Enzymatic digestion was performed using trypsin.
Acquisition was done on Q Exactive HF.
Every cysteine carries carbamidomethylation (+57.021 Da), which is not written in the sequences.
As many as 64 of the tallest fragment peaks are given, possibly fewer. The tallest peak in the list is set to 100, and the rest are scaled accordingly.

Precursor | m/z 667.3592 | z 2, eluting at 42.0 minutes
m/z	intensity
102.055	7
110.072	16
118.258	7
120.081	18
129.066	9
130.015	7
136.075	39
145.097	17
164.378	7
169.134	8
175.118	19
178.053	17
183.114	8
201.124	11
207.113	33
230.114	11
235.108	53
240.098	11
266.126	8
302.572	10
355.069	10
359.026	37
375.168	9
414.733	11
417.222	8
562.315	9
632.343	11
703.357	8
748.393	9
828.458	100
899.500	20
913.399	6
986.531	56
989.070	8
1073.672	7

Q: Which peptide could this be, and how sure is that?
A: AYISAPVGVTAER
Confidence: firm
Lower-ranked matches: n/a

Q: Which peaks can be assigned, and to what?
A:
ion	m/z
immonium E	102.055
immonium Y	136.075
y1	175.118
internal IS-H2O	183.114
internal IS	201.124
a2	207.113
b2	235.108
y8^2	414.733
y6	632.343
y8	828.458
y9	899.500
y10	986.531